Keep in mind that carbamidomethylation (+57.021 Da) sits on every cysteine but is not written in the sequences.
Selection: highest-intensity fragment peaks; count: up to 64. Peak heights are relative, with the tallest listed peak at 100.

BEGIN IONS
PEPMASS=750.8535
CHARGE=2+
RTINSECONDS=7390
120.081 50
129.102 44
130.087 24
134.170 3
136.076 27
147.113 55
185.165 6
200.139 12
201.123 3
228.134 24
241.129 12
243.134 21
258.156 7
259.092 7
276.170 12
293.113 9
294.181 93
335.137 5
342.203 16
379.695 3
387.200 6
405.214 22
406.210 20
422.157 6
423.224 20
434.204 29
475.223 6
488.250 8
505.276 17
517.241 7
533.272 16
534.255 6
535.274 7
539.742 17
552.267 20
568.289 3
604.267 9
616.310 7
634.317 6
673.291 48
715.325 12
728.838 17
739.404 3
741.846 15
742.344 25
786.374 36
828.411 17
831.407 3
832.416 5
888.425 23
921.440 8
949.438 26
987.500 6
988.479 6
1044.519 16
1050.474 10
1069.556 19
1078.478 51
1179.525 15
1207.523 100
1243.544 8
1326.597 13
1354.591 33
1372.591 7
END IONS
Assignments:
1207.523	b10
294.181	y2
147.113	y1
1078.478	b9
120.081	Imm-F
673.291	b6
129.102	y1-H2O
786.374	b7
1354.591	b11
136.076	Imm-Y
949.438	b8
742.344	precursor-NH3^2
130.087	y1-NH3
405.214	y3-H2O
423.224	y3
552.267	y4
828.411	y6
539.742	b9^2
741.846	precursor-H2O^2
1179.525	a10
1326.597	a11
276.170	y2-H2O
715.325	y5
241.129	b2-NH3
604.267	b10^2
293.113	int YE
1243.544	y10
921.440	a8
259.092	int EE
258.156	b2
475.223	b8^2
387.200	b3
534.255	y4-H2O
422.157	int YEE
Proposed sequence: TREGNDLYEEFK
Certainty: 0.99
Mods: none | Formula: C65H97N17O24 | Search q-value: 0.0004 | Measured neutral mass: 1499.692 Da | Order not fixed by the main ion series: T1-R2, G4-D6

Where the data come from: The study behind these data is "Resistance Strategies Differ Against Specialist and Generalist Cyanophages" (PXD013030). Recorded for this sample: organism: Synechococcus; treatment: cyanophage infection. Protease used: trypsin. Mass spectrometer: Q Exactive. Fragmentation method: HCD.